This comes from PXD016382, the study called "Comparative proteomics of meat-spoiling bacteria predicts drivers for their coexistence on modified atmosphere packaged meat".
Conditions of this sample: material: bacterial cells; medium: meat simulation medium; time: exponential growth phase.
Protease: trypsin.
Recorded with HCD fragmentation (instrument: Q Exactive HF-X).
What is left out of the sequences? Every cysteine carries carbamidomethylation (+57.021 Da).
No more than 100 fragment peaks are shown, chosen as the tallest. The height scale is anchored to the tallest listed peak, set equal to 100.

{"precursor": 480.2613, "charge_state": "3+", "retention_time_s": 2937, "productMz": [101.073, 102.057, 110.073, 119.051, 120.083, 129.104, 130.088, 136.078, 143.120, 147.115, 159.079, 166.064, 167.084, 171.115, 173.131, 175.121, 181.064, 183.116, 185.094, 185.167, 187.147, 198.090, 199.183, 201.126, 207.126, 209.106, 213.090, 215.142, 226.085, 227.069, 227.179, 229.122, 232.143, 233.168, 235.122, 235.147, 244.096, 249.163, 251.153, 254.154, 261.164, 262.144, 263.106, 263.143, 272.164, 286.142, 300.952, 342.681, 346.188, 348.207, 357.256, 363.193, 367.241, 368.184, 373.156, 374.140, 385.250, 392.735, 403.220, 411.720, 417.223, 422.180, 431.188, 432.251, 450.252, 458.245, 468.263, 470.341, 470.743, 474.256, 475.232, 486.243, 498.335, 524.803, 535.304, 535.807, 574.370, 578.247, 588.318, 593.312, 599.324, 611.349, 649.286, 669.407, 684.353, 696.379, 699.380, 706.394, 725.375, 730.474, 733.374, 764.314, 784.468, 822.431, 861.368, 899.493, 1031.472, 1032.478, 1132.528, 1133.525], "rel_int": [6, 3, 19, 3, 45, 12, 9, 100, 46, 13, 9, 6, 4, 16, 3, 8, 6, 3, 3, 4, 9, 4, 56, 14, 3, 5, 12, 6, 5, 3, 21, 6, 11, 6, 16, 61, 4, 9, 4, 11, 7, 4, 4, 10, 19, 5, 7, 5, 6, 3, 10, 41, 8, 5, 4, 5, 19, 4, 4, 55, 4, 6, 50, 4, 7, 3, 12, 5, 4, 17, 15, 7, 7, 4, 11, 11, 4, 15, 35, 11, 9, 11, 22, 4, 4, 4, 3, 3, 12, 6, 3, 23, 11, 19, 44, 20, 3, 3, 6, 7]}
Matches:
#1 QDFLLPHLENGR [almost certain, 99%]
Modified residues: none
Molecular formula: C64H99N19O19
Monoisotopic mass: 1437.7365 Da
Error: +17.8 ppm
Order taken from the database: Q1-D2
Matched peaks: 175.121 y1, 232.143 y2, 346.188 y3, 475.232 y4, 588.318 y5, 725.375 y6, 363.193 y6++, 822.431 y7, 411.720 y7++, 468.263 y8++, 524.803 y9++, 244.096 b2, 226.085 b2-H2O, 227.069 b2-NH3, 373.156 b3-H2O, 374.140 b3-NH3, 486.243 b4-H2O, 599.324 b5-H2O, 696.379 b6-H2O, 417.223 b7-H2O++, 101.073 a1, 474.256 precursor-H2O+++, 348.207 internal-LPH, 102.057 Imm-E, 110.073 Imm-H, 120.083 Imm-F